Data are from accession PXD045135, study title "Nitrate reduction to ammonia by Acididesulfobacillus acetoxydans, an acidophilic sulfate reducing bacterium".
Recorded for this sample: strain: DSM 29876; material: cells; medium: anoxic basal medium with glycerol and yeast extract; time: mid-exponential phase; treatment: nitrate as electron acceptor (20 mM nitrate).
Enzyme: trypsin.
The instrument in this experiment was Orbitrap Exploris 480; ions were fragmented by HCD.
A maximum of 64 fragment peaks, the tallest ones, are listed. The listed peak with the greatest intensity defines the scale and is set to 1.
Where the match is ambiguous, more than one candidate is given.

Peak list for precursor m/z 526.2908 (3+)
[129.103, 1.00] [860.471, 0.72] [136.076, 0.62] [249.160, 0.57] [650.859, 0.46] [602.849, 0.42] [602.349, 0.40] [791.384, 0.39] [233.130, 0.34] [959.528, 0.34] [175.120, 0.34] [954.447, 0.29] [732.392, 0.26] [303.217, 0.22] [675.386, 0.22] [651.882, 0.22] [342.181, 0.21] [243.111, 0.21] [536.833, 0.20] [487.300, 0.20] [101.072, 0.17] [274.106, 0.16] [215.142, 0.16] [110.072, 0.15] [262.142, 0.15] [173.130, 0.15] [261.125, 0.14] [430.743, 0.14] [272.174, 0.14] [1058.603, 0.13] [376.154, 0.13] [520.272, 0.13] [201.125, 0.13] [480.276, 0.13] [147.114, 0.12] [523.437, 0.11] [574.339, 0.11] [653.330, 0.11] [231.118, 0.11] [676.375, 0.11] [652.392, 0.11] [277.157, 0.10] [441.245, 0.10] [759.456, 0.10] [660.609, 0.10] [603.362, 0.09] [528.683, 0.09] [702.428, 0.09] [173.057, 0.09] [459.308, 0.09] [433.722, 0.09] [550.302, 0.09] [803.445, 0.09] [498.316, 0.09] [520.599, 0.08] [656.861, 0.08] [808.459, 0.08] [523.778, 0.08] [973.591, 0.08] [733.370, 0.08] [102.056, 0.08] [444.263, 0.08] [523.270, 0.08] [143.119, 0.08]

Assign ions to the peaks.
175.120 y(1), 303.217 y(2), 574.339 y(5), 675.386 y(6), 803.445 y(7), 860.471 y(8), 430.743 y(8)++, 959.528 y(9), 480.276 y(9)++, 1058.603 y(10), 650.859 y(13)++, 732.392 y(14)++, 277.157 b(2), 249.160 a(2), 243.111 int GGQ, 342.181 int GGQV, 101.072 imm(Q), 136.076 imm(Y)

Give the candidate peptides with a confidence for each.
#1 LYGGQVVGQTGVDKR | 0.99

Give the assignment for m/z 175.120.
m/z 175.120 represents y(1), namely the last residue (R), charge 1+.

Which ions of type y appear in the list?
y1, y2, y5, y6, y7, y8, y9, y10, y13 and y14.

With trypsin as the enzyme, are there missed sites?
Yes, 1; the enzyme did not cut after K14.